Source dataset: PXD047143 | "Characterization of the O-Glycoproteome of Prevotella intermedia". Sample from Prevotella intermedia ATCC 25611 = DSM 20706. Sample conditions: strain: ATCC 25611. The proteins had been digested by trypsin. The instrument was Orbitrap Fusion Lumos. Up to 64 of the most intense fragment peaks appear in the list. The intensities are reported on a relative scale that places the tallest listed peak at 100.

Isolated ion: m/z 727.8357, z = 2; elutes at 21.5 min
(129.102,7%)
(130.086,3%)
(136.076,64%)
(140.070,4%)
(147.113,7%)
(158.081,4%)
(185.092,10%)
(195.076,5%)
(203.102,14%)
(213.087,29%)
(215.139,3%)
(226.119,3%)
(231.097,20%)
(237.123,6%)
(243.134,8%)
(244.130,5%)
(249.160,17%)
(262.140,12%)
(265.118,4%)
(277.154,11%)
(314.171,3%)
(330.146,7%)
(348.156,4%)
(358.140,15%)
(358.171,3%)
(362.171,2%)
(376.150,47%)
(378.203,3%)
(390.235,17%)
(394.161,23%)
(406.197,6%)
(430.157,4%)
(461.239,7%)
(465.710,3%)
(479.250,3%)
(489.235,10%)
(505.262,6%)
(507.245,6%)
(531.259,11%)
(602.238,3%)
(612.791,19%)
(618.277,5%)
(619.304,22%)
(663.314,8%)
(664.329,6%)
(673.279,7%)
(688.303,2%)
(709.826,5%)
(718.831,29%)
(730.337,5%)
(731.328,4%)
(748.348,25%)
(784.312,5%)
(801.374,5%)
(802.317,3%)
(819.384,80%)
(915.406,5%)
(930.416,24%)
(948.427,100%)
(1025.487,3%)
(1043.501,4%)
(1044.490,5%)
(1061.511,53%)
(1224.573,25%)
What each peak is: 147.113 [y1], 262.140 [y2], 505.262 [y4], 619.304 [y5], 748.348 [y6], 819.384 [y7], 948.427 [y8], 1061.511 [y9], 531.259 [y9++], 1224.573 [y10], 612.791 [y10++], 663.314 [y11++], 231.097 [b2], 394.161 [b3], 507.245 [b4], 129.102 [y1-H2O], 130.086 [y1-NH3], 244.130 [y2-H2O], 730.337 [y6-H2O], 731.328 [y6-NH3], 801.374 [y7-H2O], 930.416 [y8-H2O], 465.710 [y8-H2O++], 1043.501 [y9-H2O], 1044.490 [y9-NH3], 213.087 [b2-H2O], 376.150 [b3-H2O], 489.235 [b4-H2O], 618.277 [b5-H2O], 203.102 [a2], 479.250 [a4], 718.831 [precursor-H2O++], 215.139 [internal LE-CO], 237.123 [internal TY-CO], 243.134 [internal LE], 249.160 [internal YL-CO], 265.118 [internal TY], 277.154 [internal YL], 314.171 [internal LEA], 358.171 [internal NGK[Carboxymethyl]], 378.203 [internal TYL], 406.197 [internal YLE], 136.076 [imm(Y)]
Top candidate: ETYLEAENGK[Carboxymethyl]DK
Reliability: moderate